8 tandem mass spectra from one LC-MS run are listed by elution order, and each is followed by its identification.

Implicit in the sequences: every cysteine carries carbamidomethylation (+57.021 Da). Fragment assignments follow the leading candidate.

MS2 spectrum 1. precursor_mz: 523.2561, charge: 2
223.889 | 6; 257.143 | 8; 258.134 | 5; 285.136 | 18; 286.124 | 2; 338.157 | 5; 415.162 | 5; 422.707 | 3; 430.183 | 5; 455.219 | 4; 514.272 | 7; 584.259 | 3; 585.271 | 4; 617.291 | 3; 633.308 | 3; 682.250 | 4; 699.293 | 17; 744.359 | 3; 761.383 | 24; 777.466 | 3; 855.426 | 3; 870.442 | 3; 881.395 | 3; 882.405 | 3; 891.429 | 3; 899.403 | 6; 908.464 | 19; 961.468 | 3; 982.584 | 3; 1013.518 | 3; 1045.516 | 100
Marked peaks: 257.143 [a2], 285.136 [b2], 338.157 [b3-H2O], 415.162 [int. ANND], 584.259 [b5], 682.250 [b6-NH3], 699.293 [b6], 744.359 [y7-NH3], 761.383 [y7], 881.395 [b8-H2O], 882.405 [b8-H2O M+1], 891.429 [y8-NH3], 899.403 [b8], 908.464 [y8], 1045.516 [prec]
Best match: HFANNDVTK (very high, 99%)
PTMs: none | Calculated mass: 1044.4989 Da | Precursor error: -1.2 ppm

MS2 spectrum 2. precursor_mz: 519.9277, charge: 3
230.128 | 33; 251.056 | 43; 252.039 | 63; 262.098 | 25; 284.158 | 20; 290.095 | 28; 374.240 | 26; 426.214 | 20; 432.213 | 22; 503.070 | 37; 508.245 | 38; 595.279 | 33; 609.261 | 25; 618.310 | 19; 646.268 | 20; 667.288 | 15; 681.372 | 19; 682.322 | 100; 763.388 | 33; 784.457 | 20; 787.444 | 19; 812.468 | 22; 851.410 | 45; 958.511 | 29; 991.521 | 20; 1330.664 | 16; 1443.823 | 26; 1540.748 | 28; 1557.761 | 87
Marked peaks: 508.245 [y4], 595.279 [y5], 618.310 [y6-CH4SO], 763.388 [b6], 812.468 [b7-CH4SO], 1557.761 [prec]
Best match: M(ox)NLKPYLSSDVM(ox)K (high, 90%)
PTMs: oxidation on M1 and oxidation on M12 | Calculated mass: 1556.7579 Da | Precursor error: +2.2 ppm

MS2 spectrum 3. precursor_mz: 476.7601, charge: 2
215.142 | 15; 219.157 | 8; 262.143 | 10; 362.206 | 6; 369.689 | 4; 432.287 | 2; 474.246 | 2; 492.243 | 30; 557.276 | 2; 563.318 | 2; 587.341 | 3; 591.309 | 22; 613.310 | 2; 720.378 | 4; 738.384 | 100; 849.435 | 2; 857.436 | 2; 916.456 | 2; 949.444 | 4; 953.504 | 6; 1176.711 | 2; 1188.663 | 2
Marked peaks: 215.142 [b2], 362.206 [b3], 369.689 [y6++], 492.243 [y4], 591.309 [y5], 720.378 [y6-H2O], 738.384 [y6]
Best match: TLFVTESR (high, 90%)
PTMs: none | Calculated mass: 951.5025 Da | Precursor error: +3.3 ppm

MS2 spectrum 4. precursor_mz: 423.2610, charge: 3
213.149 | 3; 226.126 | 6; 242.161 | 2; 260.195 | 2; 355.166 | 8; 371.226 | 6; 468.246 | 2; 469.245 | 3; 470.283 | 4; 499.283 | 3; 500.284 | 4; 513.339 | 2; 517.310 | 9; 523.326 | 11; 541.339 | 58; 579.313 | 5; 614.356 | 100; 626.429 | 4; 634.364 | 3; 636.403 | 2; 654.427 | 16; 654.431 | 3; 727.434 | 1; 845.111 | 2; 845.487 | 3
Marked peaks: 260.195 [y2], 355.166 [int. PQE], 371.226 [y3-H2O], 468.246 [int. LPQE], 499.283 [y4-H2O], 500.284 [y4-NH3], 517.310 [y4], 523.326 [b5-H2O], 541.339 [b5], 614.356 [y5], 626.429 [a6], 636.403 [b6-H2O], 654.427 [b6], 727.434 [y6]
Best match: KLVEALPQEIK (high, 90%)
PTMs: none | Calculated mass: 1266.7547 Da | Precursor error: +5.1 ppm

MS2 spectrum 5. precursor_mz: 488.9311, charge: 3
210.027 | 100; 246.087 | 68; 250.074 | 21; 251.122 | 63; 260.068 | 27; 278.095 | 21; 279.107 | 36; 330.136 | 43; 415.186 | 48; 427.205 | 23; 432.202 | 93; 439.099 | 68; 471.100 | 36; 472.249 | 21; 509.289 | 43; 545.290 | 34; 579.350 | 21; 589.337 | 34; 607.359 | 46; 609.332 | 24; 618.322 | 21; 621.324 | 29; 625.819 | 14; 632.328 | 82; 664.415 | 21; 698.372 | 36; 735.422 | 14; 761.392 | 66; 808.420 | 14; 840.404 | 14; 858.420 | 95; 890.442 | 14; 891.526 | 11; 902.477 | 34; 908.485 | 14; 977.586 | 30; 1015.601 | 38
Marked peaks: 432.202 [y3], 545.290 [y4], 607.359 [b6], 632.328 [y5], 840.404 [y7-H2O], 858.420 [y7], 902.477 [b9-H2O]
Best match: LHVSAVPESLPCR (high, 90%)
PTMs: only the fixed ones | Calculated mass: 1463.7555 Da | Precursor error: +10.9 ppm

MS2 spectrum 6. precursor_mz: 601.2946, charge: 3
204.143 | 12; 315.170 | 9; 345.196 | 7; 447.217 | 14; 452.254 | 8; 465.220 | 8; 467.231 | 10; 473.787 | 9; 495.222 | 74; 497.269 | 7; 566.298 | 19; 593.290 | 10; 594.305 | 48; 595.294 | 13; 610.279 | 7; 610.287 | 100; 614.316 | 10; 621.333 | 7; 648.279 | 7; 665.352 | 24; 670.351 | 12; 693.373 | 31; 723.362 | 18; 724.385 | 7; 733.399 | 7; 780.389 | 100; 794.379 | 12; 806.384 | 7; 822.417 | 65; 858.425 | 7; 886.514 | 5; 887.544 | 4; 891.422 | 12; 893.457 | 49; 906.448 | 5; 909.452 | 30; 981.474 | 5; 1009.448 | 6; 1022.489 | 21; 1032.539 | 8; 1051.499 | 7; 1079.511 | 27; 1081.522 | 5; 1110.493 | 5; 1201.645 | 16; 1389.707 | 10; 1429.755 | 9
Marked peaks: 315.170 [y3-H2O], 447.217 [b8++], 467.231 [a4], 495.222 [b4], 595.294 [prec-H2O+++], 610.287 [y5], 723.362 [y6], 780.389 [y7], 891.422 [y8-H2O], 1022.489 [b9], 1079.511 [b10]
Best match: DELHVVEAEGINYEGK (high, 90%)
PTMs: none | Calculated mass: 1800.8530 Da | Precursor error: +5.0 ppm

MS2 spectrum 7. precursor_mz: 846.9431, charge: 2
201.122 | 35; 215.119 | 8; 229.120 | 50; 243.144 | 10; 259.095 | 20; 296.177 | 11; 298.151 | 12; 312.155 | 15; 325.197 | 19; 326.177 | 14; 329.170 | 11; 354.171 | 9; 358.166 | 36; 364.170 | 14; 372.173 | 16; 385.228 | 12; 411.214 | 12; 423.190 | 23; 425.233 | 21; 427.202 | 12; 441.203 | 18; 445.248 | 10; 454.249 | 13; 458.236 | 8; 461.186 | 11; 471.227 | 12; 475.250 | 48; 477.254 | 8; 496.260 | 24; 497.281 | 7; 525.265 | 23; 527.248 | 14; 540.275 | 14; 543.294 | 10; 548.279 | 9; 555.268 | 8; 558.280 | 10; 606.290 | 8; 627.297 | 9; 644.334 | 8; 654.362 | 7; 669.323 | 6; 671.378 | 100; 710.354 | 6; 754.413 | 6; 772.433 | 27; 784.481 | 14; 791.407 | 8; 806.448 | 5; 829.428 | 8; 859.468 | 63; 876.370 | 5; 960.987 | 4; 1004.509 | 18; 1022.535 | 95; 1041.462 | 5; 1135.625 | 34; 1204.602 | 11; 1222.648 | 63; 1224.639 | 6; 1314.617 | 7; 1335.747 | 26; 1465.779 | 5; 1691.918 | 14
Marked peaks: 201.122 [a2], 229.120 [b2], 259.095 [int. EE], 358.166 [b3], 458.236 [y4-NH3], 475.250 [y4], 540.275 [b5-H2O], 558.280 [b5], 654.362 [y6-NH3], 671.378 [y6], 754.413 [y7-H2O], 772.433 [y7], 859.468 [y8], 1004.509 [b9-H2O], 1022.535 [y9], 1135.625 [y10], 1204.602 [y11-H2O], 1222.648 [y11], 1335.747 [y12]
Best match: VEELSLYSTPVQEAK (very high, 99%)
PTMs: none | Calculated mass: 1691.8618 Da | Precursor error: +5.8 ppm

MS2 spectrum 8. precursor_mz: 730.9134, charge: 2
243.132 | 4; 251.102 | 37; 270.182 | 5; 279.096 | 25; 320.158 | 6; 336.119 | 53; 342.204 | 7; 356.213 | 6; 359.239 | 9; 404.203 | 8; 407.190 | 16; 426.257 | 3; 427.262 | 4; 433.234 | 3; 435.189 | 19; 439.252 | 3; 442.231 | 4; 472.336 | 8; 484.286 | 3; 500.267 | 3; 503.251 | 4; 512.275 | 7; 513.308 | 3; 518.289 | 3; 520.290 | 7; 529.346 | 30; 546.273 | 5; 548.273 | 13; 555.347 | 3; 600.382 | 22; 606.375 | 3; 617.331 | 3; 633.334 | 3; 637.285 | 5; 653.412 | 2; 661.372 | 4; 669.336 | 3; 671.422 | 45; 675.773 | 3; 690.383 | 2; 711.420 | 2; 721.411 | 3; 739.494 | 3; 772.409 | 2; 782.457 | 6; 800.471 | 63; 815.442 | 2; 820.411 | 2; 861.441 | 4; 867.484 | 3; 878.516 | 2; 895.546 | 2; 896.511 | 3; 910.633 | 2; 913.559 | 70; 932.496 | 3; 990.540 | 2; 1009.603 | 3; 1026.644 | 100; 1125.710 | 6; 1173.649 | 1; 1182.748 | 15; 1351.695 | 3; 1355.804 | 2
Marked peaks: 243.132 [int. LE], 251.102 [a2], 270.182 [int. GVL], 279.096 [b2], 336.119 [b3], 359.239 [y3], 407.190 [a4], 435.189 [b4], 529.346 [y5], 548.273 [b5], 600.382 [y6], 671.422 [y7], 782.457 [y8-H2O], 800.471 [y8], 861.441 [b8], 895.546 [y9-H2O], 896.511 [y9-NH3], 913.559 [y9], 1009.603 [y10-NH3], 1026.644 [y10], 1125.710 [y11]
Best match: DYGVLLEAAGIALR (very high, 99%)
PTMs: none | Calculated mass: 1459.8035 Da | Precursor error: +6.0 ppm

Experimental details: The sample was sourced from Xenopus laevis. The study asks which chromatin-bound and nuclear proteins interact with Polo-like kinase 1 during unperturbed DNA replication in Xenopus egg extracts. Sperm nuclei replicated in extract for 15 or 60 minutes were cross-linked, their chromatin was sheared, and it was immunoprecipitated with anti-Plk1 or pre-immune control serum before shotgun proteomics. Experimental condition: material: chromatin immunoprecipitate from sperm nuclei replicated in egg extract; extract: formaldehyde cross-linked chromatin immunoprecipitation, in-gel tryptic digest. The proteins had been digested by trypsin. Spectrometer: TripleTOF 4600.